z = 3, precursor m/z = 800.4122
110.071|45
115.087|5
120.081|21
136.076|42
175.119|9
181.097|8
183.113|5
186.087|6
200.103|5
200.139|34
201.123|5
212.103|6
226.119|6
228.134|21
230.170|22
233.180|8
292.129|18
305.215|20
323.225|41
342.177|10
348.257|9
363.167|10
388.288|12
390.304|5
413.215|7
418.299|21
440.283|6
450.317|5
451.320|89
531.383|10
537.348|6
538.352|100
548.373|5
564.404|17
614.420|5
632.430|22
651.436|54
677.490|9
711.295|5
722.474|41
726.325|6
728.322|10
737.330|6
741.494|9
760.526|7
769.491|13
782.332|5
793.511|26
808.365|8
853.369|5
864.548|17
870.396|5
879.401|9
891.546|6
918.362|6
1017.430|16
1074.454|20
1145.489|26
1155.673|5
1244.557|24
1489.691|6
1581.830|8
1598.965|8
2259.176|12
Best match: NINADEAAAM(ox)GAVYQAAALSK(tmtpro) - almost certain, 99%
Chemical formula: C96[13C]7H168N26[15N]2O35S
Calculated monoisotopic mass: 2398.2123 Da
Mass error: +1.0 ppm
Intensity explained: 61%
From protein: Hypoxia up-regulated protein 1 (Hyou1, Q63617)
Residues whose order the peaks leave open: N1-I2, D5-A7, Y14-Q15
Peak annotations:
* 136.076 = Y immonium
* 183.113 = internal LS-H2O
* 186.087 = internal NA
* 200.103 = internal QA
* 200.139 = a2+
* 201.123 = internal LS
* 228.134 = b2+
* 292.129 = internal YQ
* 305.215 = cleaved tag
* 342.177 = b3+
* 363.167 = internal YQA
* 413.215 = b4+
* 451.320 = y1+
* 538.352 = y2+
* 651.436 = y3+
* 711.295 = b7-NH3+
* 722.474 = y4+
* 728.322 = b7+
* 782.332 = b8-NH3+
* 793.511 = y5+
* 853.369 = b9-NH3+
* 864.548 = y6+
* 870.396 = b9+
* 1017.430 = b10+
* 1074.454 = b11+
* 1145.489 = b12+
* 1155.673 = y8+
* 1244.557 = b13+

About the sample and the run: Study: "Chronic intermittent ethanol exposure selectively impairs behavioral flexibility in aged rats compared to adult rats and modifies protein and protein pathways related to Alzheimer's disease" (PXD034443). The sample was taken from Rattus norvegicus. The sample: material: hippocampus; time: young adult (8 weeks old at start); tmt mix: ethanol gavage and water gavage rats; fraction: 16. Proteolysis was carried out with trypsin. Instrument = Q Exactive HF.